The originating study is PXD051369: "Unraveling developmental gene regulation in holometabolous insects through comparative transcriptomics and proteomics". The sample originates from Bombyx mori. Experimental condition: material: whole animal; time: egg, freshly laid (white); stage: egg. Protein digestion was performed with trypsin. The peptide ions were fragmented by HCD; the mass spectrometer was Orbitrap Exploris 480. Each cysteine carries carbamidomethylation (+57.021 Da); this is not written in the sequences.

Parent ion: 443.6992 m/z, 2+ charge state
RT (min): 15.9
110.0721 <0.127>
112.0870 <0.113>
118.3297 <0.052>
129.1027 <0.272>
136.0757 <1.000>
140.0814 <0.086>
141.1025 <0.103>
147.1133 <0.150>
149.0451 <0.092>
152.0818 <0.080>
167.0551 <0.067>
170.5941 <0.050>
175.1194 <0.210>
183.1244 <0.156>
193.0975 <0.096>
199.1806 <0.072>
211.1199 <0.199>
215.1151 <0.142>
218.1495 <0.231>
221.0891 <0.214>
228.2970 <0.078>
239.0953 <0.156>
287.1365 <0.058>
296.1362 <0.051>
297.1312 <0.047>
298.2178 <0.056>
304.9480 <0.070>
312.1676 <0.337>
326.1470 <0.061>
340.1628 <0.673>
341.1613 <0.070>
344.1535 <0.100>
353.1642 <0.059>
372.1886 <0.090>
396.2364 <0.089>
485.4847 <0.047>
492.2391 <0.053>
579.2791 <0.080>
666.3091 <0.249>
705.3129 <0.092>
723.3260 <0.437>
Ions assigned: 136.0757 -> imm Y, 723.3260 -> y7, 666.3091 -> y6, 221.0891 -> b2, 175.1194 -> y1, 112.0870 -> imm R-NH3, 193.0975 -> a2, 705.3129 -> y7-H2O, 579.2791 -> y5, 353.1642 -> y7-H2O(2+), 287.1365 -> y2-NH3, 492.2391 -> y4
Match: YGSSSTER
Posterior probability: 0.99
Modifications: none | Elemental formula: C35H55N11O16 | Theoretical neutral mass: 885.3828 Da | Backbone bonds with an ion: 5 of 7 | Protein match: Uncharacterized protein (A0A8R1WJ16) | Residues the ladder does not order: S5-E7